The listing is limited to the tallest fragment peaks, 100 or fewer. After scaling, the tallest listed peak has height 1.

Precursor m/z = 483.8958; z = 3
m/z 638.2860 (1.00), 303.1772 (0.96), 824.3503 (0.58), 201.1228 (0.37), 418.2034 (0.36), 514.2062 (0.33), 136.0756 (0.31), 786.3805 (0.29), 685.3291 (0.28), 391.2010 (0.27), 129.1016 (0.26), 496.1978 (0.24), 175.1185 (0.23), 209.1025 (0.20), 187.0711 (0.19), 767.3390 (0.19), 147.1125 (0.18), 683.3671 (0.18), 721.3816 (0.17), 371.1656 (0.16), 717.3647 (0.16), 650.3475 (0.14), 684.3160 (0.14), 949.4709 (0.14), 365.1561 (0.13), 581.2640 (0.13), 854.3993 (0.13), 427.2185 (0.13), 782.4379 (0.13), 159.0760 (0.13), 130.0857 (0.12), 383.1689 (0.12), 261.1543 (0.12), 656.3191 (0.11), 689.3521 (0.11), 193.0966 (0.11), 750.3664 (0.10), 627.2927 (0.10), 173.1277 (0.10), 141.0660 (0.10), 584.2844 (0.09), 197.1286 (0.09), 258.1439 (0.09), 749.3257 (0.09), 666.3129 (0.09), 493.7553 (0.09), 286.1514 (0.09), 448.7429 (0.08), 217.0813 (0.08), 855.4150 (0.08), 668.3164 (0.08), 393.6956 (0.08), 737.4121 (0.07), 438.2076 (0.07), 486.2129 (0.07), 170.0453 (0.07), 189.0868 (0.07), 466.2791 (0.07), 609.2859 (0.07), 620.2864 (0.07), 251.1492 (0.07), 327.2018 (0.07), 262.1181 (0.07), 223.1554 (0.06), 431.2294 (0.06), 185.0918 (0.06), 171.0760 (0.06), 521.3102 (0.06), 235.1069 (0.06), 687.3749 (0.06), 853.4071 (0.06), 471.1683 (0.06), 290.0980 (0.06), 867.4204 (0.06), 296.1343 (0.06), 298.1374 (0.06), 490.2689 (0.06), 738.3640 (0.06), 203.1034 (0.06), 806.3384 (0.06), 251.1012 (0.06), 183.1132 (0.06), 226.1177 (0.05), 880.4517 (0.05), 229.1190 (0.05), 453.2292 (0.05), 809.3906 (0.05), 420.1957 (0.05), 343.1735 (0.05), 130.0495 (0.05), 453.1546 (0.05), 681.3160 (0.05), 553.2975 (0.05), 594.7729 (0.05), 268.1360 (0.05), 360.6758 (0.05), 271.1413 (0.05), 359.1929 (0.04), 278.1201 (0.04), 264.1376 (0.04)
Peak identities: 175.12 = y1, 262.12 = b3, 264.14 = y5(2+), 343.17 = y7(2+), 393.70 = y8(2+), 493.76 = y10(2+), 584.28 = y6, 594.77 = b13(2+), 638.29 = b14(2+), 668.32 = y13(2+), 685.33 = y7, 786.38 = y8
Matches:
- GGFSDSLTTGHAGSR (0.99)
Modifications: none
Error: +0.8 ppm
Explained intensity: 18%
Backbone bonds with an ion: 9 of 14
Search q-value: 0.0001
Neutral mass: 1448.666 Da

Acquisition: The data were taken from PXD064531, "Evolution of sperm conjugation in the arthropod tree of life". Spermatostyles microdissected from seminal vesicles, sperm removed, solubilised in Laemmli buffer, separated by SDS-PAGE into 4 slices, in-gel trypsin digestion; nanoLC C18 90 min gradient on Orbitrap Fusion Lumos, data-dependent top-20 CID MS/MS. Sample details: organism: Cuerna striata; material: spermatostyles (pooled from several males); extract: SDS-PAGE gel slice, in-gel tryptic digest; fraction: gel slice 3. Protein cleavage by trypsin. The instrument used was Orbitrap Fusion Lumos.